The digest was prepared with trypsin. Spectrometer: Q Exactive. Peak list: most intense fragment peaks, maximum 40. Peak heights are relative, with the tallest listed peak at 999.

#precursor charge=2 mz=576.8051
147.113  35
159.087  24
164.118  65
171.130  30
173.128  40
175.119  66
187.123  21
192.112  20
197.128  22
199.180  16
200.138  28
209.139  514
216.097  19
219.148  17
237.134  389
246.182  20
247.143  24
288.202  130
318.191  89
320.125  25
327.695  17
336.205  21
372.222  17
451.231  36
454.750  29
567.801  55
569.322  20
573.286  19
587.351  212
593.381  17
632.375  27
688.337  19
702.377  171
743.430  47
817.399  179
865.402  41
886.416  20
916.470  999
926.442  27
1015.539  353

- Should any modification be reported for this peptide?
  No modifications to list.

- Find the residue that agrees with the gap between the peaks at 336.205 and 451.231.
  The difference is 115.026, which corresponds to aspartate (D), residue mass 115.027.

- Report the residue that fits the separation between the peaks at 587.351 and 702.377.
  The residue matching the gap of 115.026 is aspartate (D), residue mass 115.027.

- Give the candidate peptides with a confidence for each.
  HVVDDGLELR
Chance of being right: 0.99
Other candidates: -

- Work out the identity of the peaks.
  916.470 y8
209.139 a2
237.134 b2
1015.539 y9
587.351 y5
817.399 y7
702.377 y6
288.202 y2
318.191 b3-18
175.119 y1
567.801 precursor-18^2
865.402 b8
451.231 b4
336.205 b3

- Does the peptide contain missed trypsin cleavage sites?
  No missed cleavages.

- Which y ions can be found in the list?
  y1, y2, y5, y6, y7, y8 and y9.